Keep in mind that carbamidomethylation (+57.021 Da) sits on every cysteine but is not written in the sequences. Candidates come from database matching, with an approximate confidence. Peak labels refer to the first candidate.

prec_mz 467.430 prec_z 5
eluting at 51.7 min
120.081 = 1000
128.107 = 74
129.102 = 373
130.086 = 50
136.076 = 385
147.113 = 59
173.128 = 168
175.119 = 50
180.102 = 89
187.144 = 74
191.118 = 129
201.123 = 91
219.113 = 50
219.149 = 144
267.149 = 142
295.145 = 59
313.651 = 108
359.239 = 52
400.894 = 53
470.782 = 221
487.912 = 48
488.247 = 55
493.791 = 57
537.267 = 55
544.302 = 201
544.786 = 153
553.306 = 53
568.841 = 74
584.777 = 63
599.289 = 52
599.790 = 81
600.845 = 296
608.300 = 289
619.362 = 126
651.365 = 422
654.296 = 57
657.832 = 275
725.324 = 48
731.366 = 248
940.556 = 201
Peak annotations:
120.081: immonium F
136.076: immonium Y
129.102: y1-18
608.300: y9(2+)
657.832: y10(2+)
731.366: y11(2+)
267.149: int FF-28
191.118: int AF-28
599.790: y9-17(2+)
295.145: int FF
147.113: y1
654.296: b6
488.247: y11(3+) iso1
599.289: y9-18(2+)
219.113: int AF
130.086: y1-17
487.912: y11(3+)
725.324: b7
Candidate: GKM[+15.9949]SAYAFFVQTCREEHKK
Estimated confidence: 90%
Modifications: oxidation on M3
Molecular formula: C102H157N29O30S2
Theoretical neutral mass: 2332.1093 Da
Matched intensity: 55%
Backbone bonds with an ion: 6 of 18
From protein: High mobility group protein B3 (HMGB3, O15347)
Location: 11-29
Observed mass: 2332.114 Da

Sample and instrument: Sample source (organism): Homo sapiens. Conditions of this sample: clinical group: acute myeloid leukemia; method: Q Exactive LC-MS/MS. Enzymatic digestion was performed using trypsin. The fragments were produced by HCD.